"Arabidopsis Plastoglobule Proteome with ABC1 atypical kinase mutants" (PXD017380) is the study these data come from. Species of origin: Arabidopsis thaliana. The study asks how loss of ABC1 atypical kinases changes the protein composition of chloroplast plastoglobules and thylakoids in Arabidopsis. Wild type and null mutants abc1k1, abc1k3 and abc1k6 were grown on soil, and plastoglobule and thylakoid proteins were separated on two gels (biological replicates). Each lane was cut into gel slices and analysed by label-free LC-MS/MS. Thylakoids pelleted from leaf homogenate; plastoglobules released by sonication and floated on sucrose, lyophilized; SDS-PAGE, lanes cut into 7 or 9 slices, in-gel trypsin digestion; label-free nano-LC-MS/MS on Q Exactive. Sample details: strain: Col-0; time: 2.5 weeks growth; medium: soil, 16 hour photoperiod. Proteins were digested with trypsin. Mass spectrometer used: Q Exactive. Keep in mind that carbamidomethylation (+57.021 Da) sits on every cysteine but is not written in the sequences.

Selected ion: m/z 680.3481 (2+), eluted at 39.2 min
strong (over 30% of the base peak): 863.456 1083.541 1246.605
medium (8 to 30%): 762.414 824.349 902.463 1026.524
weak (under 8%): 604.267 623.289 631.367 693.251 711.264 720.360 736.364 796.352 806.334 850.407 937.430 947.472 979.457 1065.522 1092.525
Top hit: LYGYTMEELIK 99%
Modified residues: none
Chemical formula: C63H98N12O19S
Precursor mass error: +1.8 ppm
Bond coverage: 6 of 10
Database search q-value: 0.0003
Neutral mass: 1358.682 Da
Order taken from the database: E7-K11
Identified fragments: y5 (631.37); y6 (762.41); y7 (863.46); y8 (1026.52); y9-18 (1065.52); y9 (1083.54); y10 (1246.61)